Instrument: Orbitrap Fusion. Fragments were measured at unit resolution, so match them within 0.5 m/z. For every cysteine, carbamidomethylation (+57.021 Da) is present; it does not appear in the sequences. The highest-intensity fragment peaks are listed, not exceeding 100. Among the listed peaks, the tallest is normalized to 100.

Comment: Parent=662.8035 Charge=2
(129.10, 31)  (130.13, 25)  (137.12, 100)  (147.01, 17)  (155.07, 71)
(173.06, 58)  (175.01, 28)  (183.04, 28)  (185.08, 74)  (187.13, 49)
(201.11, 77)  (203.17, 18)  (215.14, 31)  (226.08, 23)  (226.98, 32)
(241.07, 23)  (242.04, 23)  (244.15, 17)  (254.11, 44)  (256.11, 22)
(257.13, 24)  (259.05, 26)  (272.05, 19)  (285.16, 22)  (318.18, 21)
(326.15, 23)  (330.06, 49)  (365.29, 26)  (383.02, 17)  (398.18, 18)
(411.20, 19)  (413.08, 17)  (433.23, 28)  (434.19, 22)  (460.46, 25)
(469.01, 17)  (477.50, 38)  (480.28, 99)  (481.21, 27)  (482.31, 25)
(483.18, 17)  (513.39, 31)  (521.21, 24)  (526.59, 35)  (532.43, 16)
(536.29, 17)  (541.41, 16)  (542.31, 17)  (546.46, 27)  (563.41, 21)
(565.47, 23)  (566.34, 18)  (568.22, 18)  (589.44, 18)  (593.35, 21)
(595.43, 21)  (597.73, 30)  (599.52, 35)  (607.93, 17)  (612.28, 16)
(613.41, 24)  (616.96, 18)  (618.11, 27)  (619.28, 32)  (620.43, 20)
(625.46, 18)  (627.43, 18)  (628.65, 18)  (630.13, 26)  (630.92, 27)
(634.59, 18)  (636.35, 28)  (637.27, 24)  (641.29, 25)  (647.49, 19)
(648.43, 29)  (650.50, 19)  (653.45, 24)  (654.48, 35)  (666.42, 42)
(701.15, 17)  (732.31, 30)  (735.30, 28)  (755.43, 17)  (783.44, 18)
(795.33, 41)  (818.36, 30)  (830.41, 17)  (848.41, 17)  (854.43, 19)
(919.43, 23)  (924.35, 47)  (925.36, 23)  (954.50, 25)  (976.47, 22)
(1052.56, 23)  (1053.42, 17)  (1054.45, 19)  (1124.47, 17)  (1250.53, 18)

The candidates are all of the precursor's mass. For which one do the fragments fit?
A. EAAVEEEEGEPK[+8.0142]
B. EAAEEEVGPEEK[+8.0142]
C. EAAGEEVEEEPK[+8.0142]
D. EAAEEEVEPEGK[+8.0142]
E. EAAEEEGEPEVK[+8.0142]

EAAEEEGEPEVK[+8.0142], option E.

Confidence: 99%
Fragment assignments: y1 (155.07) | y2 (254.11) | y4 (480.28) | y6 (666.42) | y7 (795.33) | y7^2+ (398.18) | y8 (924.35) | y10 (1124.47) | b2 (201.11) | b3 (272.05) | y1-H2O (137.12) | b2-H2O (183.04) | b6-H2O (641.29) | a2 (173.06) | a3 (244.15) | y4 iso1 (481.21) | y8 iso1 (925.36)